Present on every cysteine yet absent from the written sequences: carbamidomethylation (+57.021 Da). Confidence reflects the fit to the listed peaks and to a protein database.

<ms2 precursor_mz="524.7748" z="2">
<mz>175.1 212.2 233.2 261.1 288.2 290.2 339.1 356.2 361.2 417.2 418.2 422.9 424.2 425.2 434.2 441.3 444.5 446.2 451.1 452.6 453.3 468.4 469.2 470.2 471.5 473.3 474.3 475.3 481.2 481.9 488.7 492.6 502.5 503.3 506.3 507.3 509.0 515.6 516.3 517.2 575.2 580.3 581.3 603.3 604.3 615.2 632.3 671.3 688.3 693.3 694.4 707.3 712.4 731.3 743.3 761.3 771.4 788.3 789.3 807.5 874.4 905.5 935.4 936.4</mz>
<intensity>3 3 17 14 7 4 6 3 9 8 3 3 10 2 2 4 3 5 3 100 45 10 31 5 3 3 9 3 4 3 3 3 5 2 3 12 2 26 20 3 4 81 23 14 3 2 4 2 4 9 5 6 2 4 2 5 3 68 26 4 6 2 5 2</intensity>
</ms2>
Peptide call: LFGQEIADR (0.65); else LFGQELADR (0.30)
Observed mass: 1047.535 Da
Matched peaks, taking the likeliest candidate: y1 at 175.1 | a2 at 233.2 | b2 at 261.1 | y3 at 361.2 | b4 at 446.2 | y8++ at 468.4 | y4 at 474.3 | y4 13C at 475.3 | prec-H2O++ at 515.6 | b5 at 575.2 | y5 at 603.3 | y5 13C at 604.3 | b6-NH3 at 671.3 | b6 at 688.3 | y6 at 731.3 | y7-NH3 at 771.4 | y7 at 788.3 | y7 13C at 789.3 | b8 at 874.4 | y8 at 935.4 | y8 13C at 936.4

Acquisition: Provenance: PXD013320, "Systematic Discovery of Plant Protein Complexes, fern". Derived from Ceratopteris richardii. Recorded for this sample: run type: fraction series; material: frond extract; extract: native extract, size exclusion chromatography. Cleavage enzyme: trypsin. Tandem mass spectra were obtained on Orbitrap Fusion. Low-resolution MS/MS; allow 0.5 m/z on fragment masses.